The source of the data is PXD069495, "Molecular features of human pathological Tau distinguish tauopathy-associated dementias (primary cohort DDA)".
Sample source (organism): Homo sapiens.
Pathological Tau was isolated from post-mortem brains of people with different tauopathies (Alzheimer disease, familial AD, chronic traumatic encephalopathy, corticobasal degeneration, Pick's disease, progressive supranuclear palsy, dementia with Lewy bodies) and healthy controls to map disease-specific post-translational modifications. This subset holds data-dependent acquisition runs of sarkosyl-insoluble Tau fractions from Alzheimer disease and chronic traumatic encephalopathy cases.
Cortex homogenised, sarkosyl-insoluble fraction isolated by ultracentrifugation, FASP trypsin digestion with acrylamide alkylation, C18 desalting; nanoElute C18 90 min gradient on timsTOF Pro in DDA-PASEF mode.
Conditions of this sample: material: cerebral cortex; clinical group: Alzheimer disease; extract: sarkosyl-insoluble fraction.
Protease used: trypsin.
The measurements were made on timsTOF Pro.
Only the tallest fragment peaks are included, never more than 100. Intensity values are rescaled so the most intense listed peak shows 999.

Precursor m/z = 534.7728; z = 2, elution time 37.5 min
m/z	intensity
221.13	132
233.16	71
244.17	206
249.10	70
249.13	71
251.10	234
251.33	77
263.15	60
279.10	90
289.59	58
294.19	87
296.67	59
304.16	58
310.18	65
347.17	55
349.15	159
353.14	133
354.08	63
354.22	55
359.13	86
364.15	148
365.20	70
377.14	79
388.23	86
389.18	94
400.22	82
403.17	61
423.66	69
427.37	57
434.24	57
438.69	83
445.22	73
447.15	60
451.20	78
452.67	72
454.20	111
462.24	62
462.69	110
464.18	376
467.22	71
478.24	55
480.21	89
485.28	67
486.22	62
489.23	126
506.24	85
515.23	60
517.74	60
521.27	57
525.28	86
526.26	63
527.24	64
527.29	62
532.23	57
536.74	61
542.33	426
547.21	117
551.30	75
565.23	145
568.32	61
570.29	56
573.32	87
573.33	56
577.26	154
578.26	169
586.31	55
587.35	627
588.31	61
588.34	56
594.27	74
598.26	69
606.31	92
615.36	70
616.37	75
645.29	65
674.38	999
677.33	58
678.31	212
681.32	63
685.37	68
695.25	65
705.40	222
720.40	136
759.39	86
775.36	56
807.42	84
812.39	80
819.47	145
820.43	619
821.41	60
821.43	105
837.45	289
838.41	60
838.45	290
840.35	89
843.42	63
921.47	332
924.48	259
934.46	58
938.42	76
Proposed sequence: FTDYGQIPK (very likely, 85%)
Modifications: none
Chemical formula: C50H73N11O15
Calculated monoisotopic mass: 1067.5288 Da
Bond coverage: 5 of 8
Species: Homo sapiens
Neutral mass: 1067.531 Da
Specificity: one end was not made by the enzyme
Residues whose order the peaks leave open: G5-I7, P8-K9
Peak annotations:
ion	m/z
a2	221.13
y2	244.17
b2	249.13
y5-17(2+)	263.15
b3	364.15
p-17(2+)	526.26
y5	542.33
y6	705.40
y7	820.43
y8	921.47